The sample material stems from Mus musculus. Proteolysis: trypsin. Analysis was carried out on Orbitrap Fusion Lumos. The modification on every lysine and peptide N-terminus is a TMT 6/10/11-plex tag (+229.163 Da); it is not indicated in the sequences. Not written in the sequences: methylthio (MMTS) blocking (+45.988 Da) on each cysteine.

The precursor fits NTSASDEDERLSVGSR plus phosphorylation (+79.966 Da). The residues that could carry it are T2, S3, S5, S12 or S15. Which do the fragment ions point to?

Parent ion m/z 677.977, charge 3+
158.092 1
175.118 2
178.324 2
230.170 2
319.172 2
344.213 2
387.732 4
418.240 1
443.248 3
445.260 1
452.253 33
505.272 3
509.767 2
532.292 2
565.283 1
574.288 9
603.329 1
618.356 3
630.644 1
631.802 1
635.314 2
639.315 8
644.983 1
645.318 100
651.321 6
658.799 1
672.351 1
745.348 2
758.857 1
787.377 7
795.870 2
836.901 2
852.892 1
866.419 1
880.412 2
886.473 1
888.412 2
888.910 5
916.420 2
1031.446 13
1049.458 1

The modification is on S5: NTSAS[+79.9663]DEDERLSVGSR. The signal assigned to b(3) at 532.292 and b(4) at 603.329 is compatible with S5 and not with S3. The assignment to S5 agrees with b(2) at 445.260, b(3) at 532.292 and b(4) at 603.329, while the assignment to T2 does not. S5 fits y(7)(2+) at 387.732, y(8)(2+) at 452.253 and y(10)(2+) at 574.288; the alternative, S12, fails to.

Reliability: confident
Annotation: 158.092 -> y(1)-17 | 175.118 -> y(1) | 230.170 -> whole tag | 319.172 -> y(3) | 344.213 -> b(1) | 387.732 -> y(7)(2+) | 418.240 -> y(4) | 443.248 -> y(8)-18(2+) | 445.260 -> b(2) | 452.253 -> y(8)(2+) | 505.272 -> y(5) | 509.767 -> y(9)(2+) | 532.292 -> b(3) | 565.283 -> y(10)-18(2+) | 574.288 -> y(10)(2+) | 603.329 -> b(4) | 618.356 -> y(6) | 631.802 -> y(11)(2+) | 645.318 -> parent-98(3+) | 658.799 -> b(10)-98(2+) | 672.351 -> b(5)-98 | 745.348 -> y(14)-98(2+) | 758.857 -> b(12)-98(2+) | 787.377 -> b(6)-98 | 795.870 -> y(15)-98(2+) | 836.901 -> b(14)-98(2+) | 880.412 -> b(15)-98(2+) | 886.473 -> y(8)-17 | 916.420 -> b(7)-98 | 1031.446 -> b(8)-98